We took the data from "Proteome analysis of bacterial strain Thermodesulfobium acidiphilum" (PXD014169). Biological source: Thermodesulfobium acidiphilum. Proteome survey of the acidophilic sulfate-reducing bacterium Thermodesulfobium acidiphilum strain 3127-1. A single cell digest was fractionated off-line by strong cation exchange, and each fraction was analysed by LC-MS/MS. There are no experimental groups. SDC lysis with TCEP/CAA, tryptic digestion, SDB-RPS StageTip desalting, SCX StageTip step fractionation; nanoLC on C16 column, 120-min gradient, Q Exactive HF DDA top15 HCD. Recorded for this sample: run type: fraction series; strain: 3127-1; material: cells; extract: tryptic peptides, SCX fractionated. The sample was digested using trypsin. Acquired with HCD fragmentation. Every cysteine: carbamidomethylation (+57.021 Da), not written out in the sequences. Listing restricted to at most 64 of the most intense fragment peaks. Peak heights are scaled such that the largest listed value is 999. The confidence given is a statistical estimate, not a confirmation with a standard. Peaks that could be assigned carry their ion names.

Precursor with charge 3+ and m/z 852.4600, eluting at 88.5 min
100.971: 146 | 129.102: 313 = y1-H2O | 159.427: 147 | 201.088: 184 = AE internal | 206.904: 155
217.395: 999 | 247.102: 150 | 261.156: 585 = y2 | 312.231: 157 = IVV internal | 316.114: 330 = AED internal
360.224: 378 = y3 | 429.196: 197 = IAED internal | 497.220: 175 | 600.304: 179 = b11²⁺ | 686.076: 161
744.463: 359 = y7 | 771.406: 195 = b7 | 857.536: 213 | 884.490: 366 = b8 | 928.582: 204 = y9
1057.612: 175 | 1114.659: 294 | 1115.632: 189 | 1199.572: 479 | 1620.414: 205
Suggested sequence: N[Deamidated]GKPM[Oxidation]LIIAEDLEGEALATIVVNK, 0.80; none of these, 0.20
Measured neutral mass: 2554.358 Da